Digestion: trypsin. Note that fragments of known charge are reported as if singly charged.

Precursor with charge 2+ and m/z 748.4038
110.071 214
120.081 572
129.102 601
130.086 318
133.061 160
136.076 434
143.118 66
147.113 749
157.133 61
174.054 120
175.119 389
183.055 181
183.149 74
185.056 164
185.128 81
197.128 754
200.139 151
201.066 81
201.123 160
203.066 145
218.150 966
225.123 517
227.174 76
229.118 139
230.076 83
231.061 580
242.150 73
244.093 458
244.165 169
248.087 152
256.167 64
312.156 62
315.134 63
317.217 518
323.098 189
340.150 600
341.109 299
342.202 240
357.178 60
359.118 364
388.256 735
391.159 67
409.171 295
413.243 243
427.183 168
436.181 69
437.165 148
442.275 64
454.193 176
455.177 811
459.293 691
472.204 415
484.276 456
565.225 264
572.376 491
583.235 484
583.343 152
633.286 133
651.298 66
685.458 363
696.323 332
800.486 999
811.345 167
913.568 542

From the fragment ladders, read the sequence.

Precursor: m/z 748.4038; charge: 2+; neutral mass: 1494.793 Da.

Beginning at water plus a proton (19.018), read the y ions from the C-terminus:
y1 147.113: +128.095 = K
y2 218.150: +71.037 = A
y3 317.217: +99.067 = V
y4 388.256: +71.039 = A
y5 459.293: +71.037 = A
y6 572.376: +113.083 = L/I
y7 685.458: +113.082 = L/I
y8 800.486: +115.028 = D
y9 913.568: +113.082 = L/I
Mass difference, last y ion to MH+: 582.23 = an unread stretch

Stepping through the b ions from the N-terminus, beginning from a proton (1.007):
b 225.123: +224.116 = an unread stretch
b 340.150: +115.027 = D
b 455.177: +115.027 = D
b 583.235: +128.058 = Q
b 696.323: +113.088 = L/I
b 811.345: +115.022 = D

These steps get as far as <gap 224.116>DDQLDLLAAVAK, leaving the gaps open. Any L could be I.

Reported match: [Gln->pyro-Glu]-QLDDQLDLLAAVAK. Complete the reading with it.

- [Gln->pyro-Glu]-QL: calculated 224.116, observed 224.116
The peptide's calculated mass is 1494.793 Da.

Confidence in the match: secure
Assigned peaks: 129.102 (y1-H2O), 130.086 (y1-NH3), 147.113 (y1), 157.133 (int. LA-CO), 185.128 (int. LA), 197.128 (a2), 200.139 (y2-H2O), 201.123 (y2-NH3), 203.066 (int. DD-CO), 218.150 (y2), 225.123 (b2), 227.174 (int. LL), 229.118 (int. LD), 231.061 (int. DD), 242.150 (int. QL), 244.093 (int. DQ), 256.167 (int. LAA), 312.156 (a3), 317.217 (y3), 340.150 (b3), 342.202 (int. LDL), 357.178 (int. DQL), 359.118 (int. DDQ), 388.256 (y4), 413.243 (int. DLLA), 427.183 (a4), 437.165 (b4-H2O), 455.177 (b4), 459.293 (y5), 472.204 (int. LDDQ), 565.225 (b5-H2O), 572.376 (y6), 583.235 (b5), 685.458 (y7), 696.323 (b6), 800.486 (y8), 811.345 (b7), 913.568 (y9)